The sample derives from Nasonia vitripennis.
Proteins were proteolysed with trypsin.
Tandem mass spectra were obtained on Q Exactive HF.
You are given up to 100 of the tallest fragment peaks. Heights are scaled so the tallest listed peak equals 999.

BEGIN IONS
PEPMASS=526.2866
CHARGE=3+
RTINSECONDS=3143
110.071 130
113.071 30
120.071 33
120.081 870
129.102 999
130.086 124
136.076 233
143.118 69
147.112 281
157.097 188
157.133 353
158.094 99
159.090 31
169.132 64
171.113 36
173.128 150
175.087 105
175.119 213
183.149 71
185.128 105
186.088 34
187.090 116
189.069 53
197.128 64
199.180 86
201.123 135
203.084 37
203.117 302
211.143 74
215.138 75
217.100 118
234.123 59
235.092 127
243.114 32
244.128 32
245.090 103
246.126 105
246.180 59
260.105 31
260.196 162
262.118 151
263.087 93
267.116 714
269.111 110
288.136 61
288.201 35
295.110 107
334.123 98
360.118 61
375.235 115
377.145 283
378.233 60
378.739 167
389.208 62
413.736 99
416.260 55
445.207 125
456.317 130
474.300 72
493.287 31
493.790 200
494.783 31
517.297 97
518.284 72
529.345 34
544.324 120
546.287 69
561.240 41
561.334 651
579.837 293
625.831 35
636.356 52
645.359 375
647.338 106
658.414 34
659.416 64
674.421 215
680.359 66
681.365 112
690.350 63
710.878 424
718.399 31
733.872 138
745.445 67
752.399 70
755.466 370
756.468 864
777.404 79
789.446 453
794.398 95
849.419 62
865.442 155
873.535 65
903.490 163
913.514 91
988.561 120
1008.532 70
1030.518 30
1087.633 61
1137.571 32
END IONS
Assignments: 147.112: y1, 260.196: y2, 518.284: y4, 745.445: y6, 873.535: y7, 988.561: y8, 494.783: y8++, 1087.633: y9, 544.324: y9++, 579.837: y10++, 645.359: y11++, 710.878: y12++, 157.097: b2, 288.136: b3, 130.086: y1-NH3, 636.356: y11-H2O++, 129.102: a2, 334.123: int(MMA)
Candidate: GVMMAVDKVKEELK
Probability correct: 99%
Modified residues: none
Chemical formula: C68H121N17O21S2
Monoisotopic mass: 1575.8364 Da
Intensity explained: 24%
Backbone bonds with an ion: 10 of 13
Species: Nasonia vitripennis
Order not shown by the fragments: G1-V2, V9-K10